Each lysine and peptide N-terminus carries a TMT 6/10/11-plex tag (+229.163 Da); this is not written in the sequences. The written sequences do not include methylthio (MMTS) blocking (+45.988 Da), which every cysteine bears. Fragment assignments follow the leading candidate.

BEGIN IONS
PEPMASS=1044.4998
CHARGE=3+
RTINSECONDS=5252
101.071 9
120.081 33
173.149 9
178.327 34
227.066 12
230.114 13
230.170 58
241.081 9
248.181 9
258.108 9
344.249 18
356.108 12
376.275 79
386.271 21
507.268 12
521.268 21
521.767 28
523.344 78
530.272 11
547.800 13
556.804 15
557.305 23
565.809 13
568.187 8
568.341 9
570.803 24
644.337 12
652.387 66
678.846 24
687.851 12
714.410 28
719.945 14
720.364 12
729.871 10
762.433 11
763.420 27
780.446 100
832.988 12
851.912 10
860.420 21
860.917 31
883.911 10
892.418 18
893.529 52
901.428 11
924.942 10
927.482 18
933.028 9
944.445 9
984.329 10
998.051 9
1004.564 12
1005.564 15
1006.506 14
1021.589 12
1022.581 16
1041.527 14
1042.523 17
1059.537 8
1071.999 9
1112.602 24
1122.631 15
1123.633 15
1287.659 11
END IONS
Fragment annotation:
ion	m/z
y(1)+	376.275
y(2)+	523.344
y(3)+	652.387
y(4)+	780.446
y(5)+	893.529
y(6)+	1021.589
y(7)+	1122.631
b(1)+	386.271
b(5)+	714.410
y(4)-H2O+	762.433
y(4)-NH3+	763.420
y(6)-NH3+	1004.564
b(4)-NH3+	568.341
b(8)-H3PO4+	927.482
b(9)-H3PO4+	1041.527
b(9)-H3PO4++	521.268
b(10)-H3PO4++	570.803
b(11)-H3PO4+	1287.659
b(11)-H3PO4++	644.337
b(12)-H3PO4++	687.851
b(15)-H3PO4++	892.418
int(QT)	230.114
int(QE)	258.108
Q immonium	101.071
F immonium	120.081
intact tag	230.170
y(6)-NH3+ 13C	1005.564
b(9)-H3PO4+ 13C	1042.523
y(7)+ 13C	1123.633
Peptide candidates:
* RAGAEGSS[+79.9663]NVFSM[+15.9949]FDQTQIQEFK, probability 60%
* RAGAEGS[+79.9663]SNVFSM[+15.9949]FDQTQIQEFK, probability 35%
Positional isomers that this scan does not fully resolve.
Measured neutral mass: 3130.478 Da

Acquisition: The sample was prepared from Mus musculus. Recorded for this sample: strain: C57BL/6J; material: quadriceps muscle; extract: TiO2 phosphopeptide enrichment (acetyl-lysine flow-through); sex: male; mixed groups: young, aged, aged + Corylin, pooled reference. enzyme=trypsin. For these measurements the instrument was Orbitrap Fusion Lumos.